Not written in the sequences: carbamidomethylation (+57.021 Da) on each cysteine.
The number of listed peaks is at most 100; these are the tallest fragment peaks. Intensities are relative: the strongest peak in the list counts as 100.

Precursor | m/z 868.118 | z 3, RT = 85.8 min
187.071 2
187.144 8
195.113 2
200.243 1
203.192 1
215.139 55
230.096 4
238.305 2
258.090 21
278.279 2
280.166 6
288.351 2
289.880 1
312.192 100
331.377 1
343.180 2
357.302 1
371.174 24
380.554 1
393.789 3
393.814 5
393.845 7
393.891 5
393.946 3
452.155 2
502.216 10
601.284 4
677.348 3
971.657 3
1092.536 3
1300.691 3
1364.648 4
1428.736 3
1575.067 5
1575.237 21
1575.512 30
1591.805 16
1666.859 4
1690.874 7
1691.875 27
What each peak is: 187.144 [a2], 195.113 [internal PP], 215.139 [b2], 230.096 [internal PC-CO], 258.090 [internal PC], 312.192 [y3], 371.174 [internal PCI], 502.216 [internal PCIM], 601.284 [internal PCIMV], 1428.736 [b14], 1591.805 [b15], 1690.874 [b16]
Putative peptide: TLLGSVSSYVVHNAYVPCIMVPPV
Probability: 60%

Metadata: Origin (species): Schistosoma mansoni. Sample details: material: esophageal fragment; time: adult, 45 days after mouse infection. The digest was prepared with trypsin.